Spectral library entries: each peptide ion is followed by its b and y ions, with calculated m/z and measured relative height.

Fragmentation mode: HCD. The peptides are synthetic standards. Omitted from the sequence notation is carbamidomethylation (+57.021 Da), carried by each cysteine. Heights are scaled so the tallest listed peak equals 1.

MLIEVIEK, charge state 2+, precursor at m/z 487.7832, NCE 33
<peaks>
pk 147.113 0.12 y1
pk 245.132 0.37 b2
pk 276.155 0.32 y2
pk 358.216 0.04 b3
pk 389.239 0.33 y3
pk 488.308 0.48 y4
pk 617.350 0.46 y5
pk 730.435 1.00 y6
pk 843.519 0.30 y7
</peaks>

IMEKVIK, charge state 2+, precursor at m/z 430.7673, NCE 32
<peaks>
pk 147.113 0.74 y1
pk 245.132 0.16 b2
pk 260.197 0.37 y2
pk 359.265 0.30 y3
pk 374.174 0.10 b3
pk 374.225 0.19 y6^2+
pk 487.360 0.19 y4
pk 502.269 0.11 b4
pk 601.338 0.67 b5
pk 616.403 0.72 y5
pk 714.422 0.04 b6
pk 747.443 1.00 y6
</peaks>

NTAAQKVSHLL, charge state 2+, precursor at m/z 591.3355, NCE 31
<peaks>
pk 216.098 1.00 b2
pk 245.186 0.25 y2
pk 287.135 0.33 b3
pk 358.172 0.18 b4
pk 382.245 0.15 y3
pk 412.753 0.03 y7^2+
pk 448.272 0.07 y8^2+
pk 469.246 0.53 b9^2+
pk 483.790 0.32 y9^2+
pk 486.231 0.06 b5
pk 525.788 0.43 b10^2+
pk 534.314 0.25 y10^2+
pk 568.345 0.17 y5
pk 614.326 0.05 b6
pk 696.440 0.17 y6
pk 713.394 0.11 b7
pk 800.426 0.13 b8
pk 824.499 0.18 y7
pk 895.536 0.37 y8
pk 937.485 0.17 b9
pk 966.573 0.37 y9
</peaks>

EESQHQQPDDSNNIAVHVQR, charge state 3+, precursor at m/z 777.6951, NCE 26
<peaks>
pk 175.119 0.12 y1
pk 270.156 0.17 y4^2+
pk 303.178 0.17 y2
pk 319.690 0.10 y5^2+
pk 355.209 0.13 y6^2+
pk 402.246 0.14 y3
pk 468.772 0.09 y8^2+
pk 539.305 0.46 y4
pk 569.310 0.16 y10^2+
pk 626.823 0.09 y11^2+
pk 638.373 0.29 y5
pk 709.410 1.00 y6
pk 732.863 0.54 y13^2+
pk 739.301 0.14 b6
pk 755.295 0.26 b13^2+
pk 796.892 0.07 y14^2+
pk 811.838 0.20 b14^2+
pk 822.494 0.23 y7
pk 847.356 0.09 b15^2+
pk 860.922 0.07 y15^2+
pk 867.359 0.42 b7
pk 929.451 0.10 y16^2+
pk 936.537 0.10 y8
pk 965.420 0.14 b17^2+
pk 1079.439 0.10 b9
pk 1194.466 0.09 b10
</peaks>

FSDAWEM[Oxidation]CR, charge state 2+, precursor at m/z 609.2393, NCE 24
<peaks>
pk 175.119 0.04 y1
pk 235.108 0.35 b2
pk 335.150 0.11 y2
pk 350.135 0.49 b3
pk 399.157 0.12 y5^2+
pk 421.172 0.35 b4
pk 434.676 0.04 y6^2+
pk 482.185 0.29 y3
pk 492.189 0.11 y7^2+
pk 535.705 0.12 y8^2+
pk 607.251 0.18 b5
pk 611.228 0.96 y4
pk 736.294 0.05 b6
pk 797.307 1.00 y5
pk 868.344 0.39 y6
pk 883.329 0.02 b7
pk 983.371 0.65 y7
pk 1070.403 0.28 y8
</peaks>

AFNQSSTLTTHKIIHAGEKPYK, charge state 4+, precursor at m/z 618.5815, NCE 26
<peaks>
pk 147.113 0.07 y1
pk 219.113 0.29 b2
pk 333.156 0.07 b3
pk 407.229 0.04 y3
pk 465.246 0.02 y8^2+
pk 521.788 0.02 y9^2+
pk 541.639 0.02 y14^3+
pk 579.333 0.04 y15^3+
pk 642.027 0.15 y17^3+
pk 671.037 0.61 y18^3+
pk 710.907 0.05 y12^2+
pk 713.723 0.23 y19^3+
pk 721.388 0.06 y6
pk 751.738 1.00 y20^3+
pk 761.430 0.05 y13^2+
pk 792.425 0.05 y7
pk 800.760 0.05 y21^3+
pk 811.954 0.05 y14^2+
pk 849.410 0.02 b8
pk 868.496 0.05 y15^2+
pk 919.020 0.09 y16^2+
pk 929.484 0.04 y8
pk 962.536 0.07 y17^2+
pk 1006.052 0.23 y18^2+
pk 1155.652 0.02 y10
</peaks>

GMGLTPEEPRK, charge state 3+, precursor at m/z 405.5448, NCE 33
<peaks>
pk 147.113 0.06 y1
pk 189.069 0.13 b2
pk 200.637 0.02 y3^2+
pk 246.091 0.05 b3
pk 303.214 0.01 y2
pk 378.206 1.00 y6^2+
pk 400.267 0.46 y3
pk 428.730 0.24 y7^2+
pk 513.783 0.03 y9^2+
pk 529.309 0.22 y4
pk 658.352 0.28 y5
pk 755.405 0.85 y6
pk 856.452 0.11 y7
</peaks>

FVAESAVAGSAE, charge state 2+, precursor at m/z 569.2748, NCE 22
<peaks>
pk 148.060 1.00 y1
pk 219.098 0.33 y2
pk 247.144 0.07 b2
pk 306.130 0.09 y3
pk 363.151 0.12 y4
pk 434.188 0.53 y5
pk 447.224 0.06 b4
pk 533.257 0.09 y6
pk 605.293 0.13 b6
pk 704.361 0.33 b7
pk 775.398 0.12 b8
pk 832.420 0.06 b9
pk 919.452 0.11 b10
pk 990.489 0.11 b11
</peaks>

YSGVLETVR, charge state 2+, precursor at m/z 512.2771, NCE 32
<peaks>
pk 175.119 0.10 y1
pk 251.103 0.31 b2
pk 274.187 0.03 y2
pk 308.124 0.17 b3
pk 309.184 0.03 y5^2+
pk 375.235 0.18 y3
pk 407.193 0.05 b4
pk 504.278 0.34 y4
pk 617.362 0.94 y5
pk 716.430 0.12 y6
pk 773.452 1.00 y7
pk 860.484 0.69 y8
</peaks>

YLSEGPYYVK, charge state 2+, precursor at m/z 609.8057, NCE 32
<peaks>
pk 147.113 0.10 y1
pk 246.181 0.07 y2
pk 277.155 0.24 b2
pk 364.187 0.04 b3
pk 409.245 0.17 y3
pk 572.308 0.03 y4
pk 669.361 0.10 y5
pk 726.382 0.40 y6
pk 855.425 0.14 y7
pk 942.457 1.00 y8
pk 1055.541 0.12 y9
</peaks>

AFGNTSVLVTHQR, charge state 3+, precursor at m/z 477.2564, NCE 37
<peaks>
pk 175.119 0.16 y1
pk 219.113 0.19 b2
pk 220.622 0.02 y3^2+
pk 271.146 0.07 y4^2+
pk 303.178 0.15 y2
pk 320.680 0.05 y5^2+
pk 377.222 0.08 y6^2+
pk 426.756 0.03 y7^2+
pk 440.236 0.24 y3
pk 470.272 0.03 y8^2+
pk 541.284 0.71 y4
pk 606.328 0.02 y11^2+
pk 640.353 0.79 y5
pk 753.437 1.00 y6
pk 852.505 0.35 y7
pk 939.537 0.38 y8
pk 1040.585 0.09 y9
</peaks>

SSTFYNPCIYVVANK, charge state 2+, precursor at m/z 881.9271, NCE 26
<peaks>
pk 147.113 0.01 y1
pk 261.156 0.08 y2
pk 276.119 0.07 b3
pk 332.193 0.20 y3
pk 423.187 0.09 b4
pk 431.261 0.18 y4
pk 530.330 0.07 y5
pk 532.284 0.08 y9^2+
pk 586.251 0.07 b5
pk 589.305 0.07 y10^2+
pk 693.393 0.15 y6
pk 700.294 0.04 b6
pk 966.508 0.04 y8
pk 1063.560 1.00 y9
pk 1177.603 0.44 y10
pk 1332.593 0.03 b11
pk 1340.667 0.21 y11
pk 1487.735 0.05 y12
</peaks>